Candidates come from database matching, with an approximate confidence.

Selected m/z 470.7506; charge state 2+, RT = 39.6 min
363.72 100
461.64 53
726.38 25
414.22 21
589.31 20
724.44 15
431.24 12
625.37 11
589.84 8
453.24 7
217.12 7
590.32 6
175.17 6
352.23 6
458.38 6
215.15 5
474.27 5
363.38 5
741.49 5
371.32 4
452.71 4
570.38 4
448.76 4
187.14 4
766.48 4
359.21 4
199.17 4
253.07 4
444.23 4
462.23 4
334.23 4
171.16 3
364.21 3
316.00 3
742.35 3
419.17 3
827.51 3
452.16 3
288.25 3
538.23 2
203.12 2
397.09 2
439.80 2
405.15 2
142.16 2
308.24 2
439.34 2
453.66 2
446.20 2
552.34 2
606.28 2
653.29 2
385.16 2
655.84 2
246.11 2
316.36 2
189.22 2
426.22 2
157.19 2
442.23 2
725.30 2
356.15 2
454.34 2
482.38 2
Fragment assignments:
y(1): 175.17
y(2): 288.25
y(3): 474.27
y(4): 589.31
y(5): 726.38
y(5)^2: 363.72
y(6): 827.51
y(6)^2: 414.22
b(2): 215.15
b(3): 352.23
b(5): 653.29
b(6): 766.48
b(3)-H2O: 334.23
a(2): 187.14
a(5): 625.37
p-H2O^2: 461.64
Matches:
  LTHDWIR	0.99
Modifications: none; Monoisotopic mass: 939.4926 Da; Precursor error: -6.4 ppm; Bond coverage: 6 of 6; From protein: NAD-dependent epimerase/dehydratase domain-containing protein (AB1Y20_003681, A0AB34J5H8); Neutral mass: 939.487 Da; Stretches of unproven order: none

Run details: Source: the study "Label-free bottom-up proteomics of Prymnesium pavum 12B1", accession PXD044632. Species: Prymnesium parvum. Sample details: strain: 12B1; material: lyophilized cell pellet; extract: tryptic peptides (urea/SDS lysate). Digestion: trypsin. Instrument used: Orbitrap Fusion. Fragmentation used: CID. Fragment m/z values are accurate only to about 0.5.